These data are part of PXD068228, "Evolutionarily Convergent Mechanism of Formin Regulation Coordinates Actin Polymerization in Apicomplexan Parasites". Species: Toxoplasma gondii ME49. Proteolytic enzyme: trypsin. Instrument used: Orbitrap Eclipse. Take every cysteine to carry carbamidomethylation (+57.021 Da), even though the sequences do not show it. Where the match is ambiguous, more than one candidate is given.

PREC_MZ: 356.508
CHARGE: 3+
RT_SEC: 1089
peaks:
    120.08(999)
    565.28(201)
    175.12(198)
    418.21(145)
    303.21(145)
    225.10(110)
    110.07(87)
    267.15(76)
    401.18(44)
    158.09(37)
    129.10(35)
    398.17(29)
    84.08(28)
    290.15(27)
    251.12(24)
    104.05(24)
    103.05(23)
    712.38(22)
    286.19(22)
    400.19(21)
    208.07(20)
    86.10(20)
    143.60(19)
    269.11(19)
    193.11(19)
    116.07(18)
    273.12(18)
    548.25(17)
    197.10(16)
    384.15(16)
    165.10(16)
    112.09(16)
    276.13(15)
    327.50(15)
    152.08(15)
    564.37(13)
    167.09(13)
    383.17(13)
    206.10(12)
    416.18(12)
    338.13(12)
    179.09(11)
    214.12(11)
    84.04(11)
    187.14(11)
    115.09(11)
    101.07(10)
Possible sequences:
- SHMFFDKR - very high
Calculated monoisotopic mass: 1066.5018 Da; Explained intensity: 66%; Backbone bonds with an ion: 5 of 7; Source protein: Rhoptry neck protein RON3 (RON3, S8EX30); Position in protein: 1484-1491; Taxon: Toxoplasma gondii; Precursor neutral mass: 1066.502 Da; Residues whose order the peaks leave open: F4-D6
Fragment annotation:
- immonium F, 120.08
- y1, 175.12
- y2, 303.21
- b2, 225.10
- immonium H, 110.07
- y1-NH3, 158.09
- immonium K-NH3, 84.08
- immonium M, 104.05
- y5, 712.38
- y2-NH3, 286.19
- y2-NH3^2, 143.60
- int HM, 269.11
- a2, 197.10
- immonium R-NH3, 112.09
- y7^3, 327.50
- int HMF, 416.18
- b3-H2O, 338.13